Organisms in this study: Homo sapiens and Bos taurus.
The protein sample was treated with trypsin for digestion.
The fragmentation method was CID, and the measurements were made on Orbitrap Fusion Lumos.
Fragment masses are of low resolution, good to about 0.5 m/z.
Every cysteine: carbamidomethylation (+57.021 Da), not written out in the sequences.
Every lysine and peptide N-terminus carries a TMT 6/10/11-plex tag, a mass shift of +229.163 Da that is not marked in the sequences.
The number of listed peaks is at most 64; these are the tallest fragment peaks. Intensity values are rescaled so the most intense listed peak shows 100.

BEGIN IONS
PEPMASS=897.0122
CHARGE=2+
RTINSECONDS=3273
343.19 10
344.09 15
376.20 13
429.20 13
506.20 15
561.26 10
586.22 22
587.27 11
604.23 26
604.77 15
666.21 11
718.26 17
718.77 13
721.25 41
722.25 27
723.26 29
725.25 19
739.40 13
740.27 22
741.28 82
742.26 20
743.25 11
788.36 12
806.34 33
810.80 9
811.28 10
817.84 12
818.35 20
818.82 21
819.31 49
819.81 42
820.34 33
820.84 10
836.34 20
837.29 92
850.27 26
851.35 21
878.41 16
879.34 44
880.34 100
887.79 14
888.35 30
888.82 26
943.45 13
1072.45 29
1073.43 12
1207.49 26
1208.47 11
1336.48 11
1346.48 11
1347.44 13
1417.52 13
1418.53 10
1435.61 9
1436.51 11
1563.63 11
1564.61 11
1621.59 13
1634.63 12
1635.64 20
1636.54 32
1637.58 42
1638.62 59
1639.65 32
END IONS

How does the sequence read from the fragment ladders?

The neutral mass calculated from the precursor m/z 897.0122 and charge 2+ is 1792.010 Da.

The y series goes from the C-terminus, and its starting value is water plus a proton (19.018):
y1 376.20: +357.18 = K(+229.16)
y3 561.26: +185.06 = a gap (could be A + N, or G + Q, in either order)
y4 721.25: +159.99 = C(+57.02)
y5 850.27: +129.02 = E
y6 1207.49: +357.22 = K(+229.16)
y7 1336.48: +128.99 = E
Delta (MH+ - last y): 456.54 = a gap (could be A + R, or L/I + N, or Q + V, after taking off the terminal +229.16, in either order)

b series, read from the N-terminus, starting from a proton (1.007):
b1 344.09: +343.08 = N with the terminal +229.16
b3 586.22: +242.13 = a gap (could be E + L/I, or N + Q, in either order)
b4 943.45: +357.23 = K(+229.16)
b5 1072.45: +129.00 = E
b7 1346.48: +274.03 = a gap (could be C(+57.02) + N, or H + H, in either order)
b8 1417.52: +71.04 = A
From the last b ion to the whole peptide (MH+ - H2O): 357.49 = K(+229.16)

Given the precursor mass, the b ion at 344.09 and the y ion at 1336.48 break bonds that are 113.45 apart: L/I
Given the precursor mass, the b ion at 1346.48 and the y ion at 561.26 break bonds that are 113.72 apart: N

The sequence assigned to this spectrum is NIEKECNAK, and its computed mass is 1792.012 Da. Note that the steps do not separate L from I.

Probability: 99%
Labelled peaks: 376.20 [y(1) +K], 561.26 [y(3) +NA], 721.25 [y(4) +C], 850.27 [y(5) +E], 1207.49 [y(6) +K], 604.23 [y(6)(2+)], 1336.48 [y(7) +E], 725.25 [y(8)(2+) +I], 344.09 [b(1) +N], 586.22 [b(3) +IE], 943.45 [b(4) +K], 1072.45 [b(5) +E], 1346.48 [b(7) +CN], 1417.52 [b(8) +A], 429.20 [a(2) or y(2)-H2O], 888.35 [prec-H2O(2+)], 587.27 [b(3)+i], 1073.43 [b(5)+i], 1208.47 [y(6)+i], 1418.53 [b(8)+i]